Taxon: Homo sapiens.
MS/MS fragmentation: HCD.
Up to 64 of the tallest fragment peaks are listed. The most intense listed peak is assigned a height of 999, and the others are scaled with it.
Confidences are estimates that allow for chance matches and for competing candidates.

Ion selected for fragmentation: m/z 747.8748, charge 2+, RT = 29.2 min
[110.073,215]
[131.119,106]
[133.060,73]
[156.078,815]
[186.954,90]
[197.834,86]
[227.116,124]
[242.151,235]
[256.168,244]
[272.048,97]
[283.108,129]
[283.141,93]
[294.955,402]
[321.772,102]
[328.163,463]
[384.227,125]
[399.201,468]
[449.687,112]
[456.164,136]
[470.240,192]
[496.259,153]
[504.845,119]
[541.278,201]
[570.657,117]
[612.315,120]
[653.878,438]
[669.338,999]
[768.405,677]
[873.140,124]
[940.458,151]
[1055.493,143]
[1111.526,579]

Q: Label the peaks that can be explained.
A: 110.073 (immonium H) | 156.078 (y1) | 227.116 (y2) | 242.151 (internal IQ) | 256.168 (b3) | 328.163 (y3) | 384.227 (b4) | 399.201 (y4) | 470.240 (y5) | 541.278 (y6) | 612.315 (b7) | 669.338 (y8) | 768.405 (y9) | 940.458 (y11) | 1111.526 (y13)

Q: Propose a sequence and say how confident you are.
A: AAIQGNGDVGAAAATAH - near certain